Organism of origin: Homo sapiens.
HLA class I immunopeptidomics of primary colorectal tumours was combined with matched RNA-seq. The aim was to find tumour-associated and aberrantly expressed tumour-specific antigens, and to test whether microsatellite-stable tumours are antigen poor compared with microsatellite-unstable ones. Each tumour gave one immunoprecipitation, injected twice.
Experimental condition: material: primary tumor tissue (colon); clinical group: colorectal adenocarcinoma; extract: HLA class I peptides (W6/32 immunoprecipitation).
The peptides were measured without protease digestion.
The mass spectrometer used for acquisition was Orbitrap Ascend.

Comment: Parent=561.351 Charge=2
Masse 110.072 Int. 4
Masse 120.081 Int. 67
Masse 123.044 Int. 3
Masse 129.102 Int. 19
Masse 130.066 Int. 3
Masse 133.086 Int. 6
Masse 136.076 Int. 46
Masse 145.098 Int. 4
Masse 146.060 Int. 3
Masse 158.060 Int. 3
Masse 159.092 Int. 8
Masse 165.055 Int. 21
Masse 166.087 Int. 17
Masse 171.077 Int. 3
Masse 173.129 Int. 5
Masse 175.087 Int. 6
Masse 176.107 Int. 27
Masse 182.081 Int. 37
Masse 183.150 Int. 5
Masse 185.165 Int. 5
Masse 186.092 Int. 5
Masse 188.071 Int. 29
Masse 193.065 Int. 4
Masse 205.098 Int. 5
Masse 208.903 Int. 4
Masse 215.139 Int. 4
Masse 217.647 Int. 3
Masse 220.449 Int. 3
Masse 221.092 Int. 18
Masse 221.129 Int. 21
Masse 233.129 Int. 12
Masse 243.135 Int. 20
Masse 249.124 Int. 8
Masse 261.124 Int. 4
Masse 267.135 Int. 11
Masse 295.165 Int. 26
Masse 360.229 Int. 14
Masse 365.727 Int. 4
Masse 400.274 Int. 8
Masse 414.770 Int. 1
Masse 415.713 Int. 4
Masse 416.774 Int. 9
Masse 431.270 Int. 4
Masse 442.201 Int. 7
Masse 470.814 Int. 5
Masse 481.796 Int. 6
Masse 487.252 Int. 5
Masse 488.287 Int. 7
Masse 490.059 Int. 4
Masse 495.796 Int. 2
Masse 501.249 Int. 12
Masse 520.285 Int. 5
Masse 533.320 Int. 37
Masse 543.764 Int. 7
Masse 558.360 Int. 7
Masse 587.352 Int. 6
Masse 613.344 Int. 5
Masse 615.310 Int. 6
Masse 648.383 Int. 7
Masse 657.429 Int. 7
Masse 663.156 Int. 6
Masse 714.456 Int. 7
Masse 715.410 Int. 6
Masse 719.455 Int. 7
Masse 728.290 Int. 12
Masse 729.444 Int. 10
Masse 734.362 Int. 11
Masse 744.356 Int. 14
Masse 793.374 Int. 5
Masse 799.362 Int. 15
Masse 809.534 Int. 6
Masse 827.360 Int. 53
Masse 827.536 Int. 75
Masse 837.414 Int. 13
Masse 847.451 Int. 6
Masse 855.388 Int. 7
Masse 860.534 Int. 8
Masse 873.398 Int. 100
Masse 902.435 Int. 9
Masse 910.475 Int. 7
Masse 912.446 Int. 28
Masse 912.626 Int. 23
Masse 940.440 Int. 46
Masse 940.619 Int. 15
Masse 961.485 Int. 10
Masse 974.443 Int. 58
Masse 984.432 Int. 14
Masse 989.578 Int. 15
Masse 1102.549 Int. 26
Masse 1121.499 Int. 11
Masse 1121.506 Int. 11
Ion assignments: 136.076 [immonium Y]; 182.081 [y1]; 295.165 [y2]; 470.814 [b9^2]; 558.360 [b5]; 657.429 [b6]; 714.456 [b7]; 827.536 [b8]; 912.626 [a9]; 940.619 [b9]
Rank 1: KSKTIVGLLY
Confidence: near certain, 98%
Modifications: none | Molecular formula: C53H92N12O14 | Calculated monoisotopic mass: 1120.6856 Da | Bonds covered: 5 of 9 | From protein: Probable helicase senataxin (SETX, Q7Z333) | Residues: 1969-1978 | Organism: Homo sapiens | Neutral mass: 1120.687 Da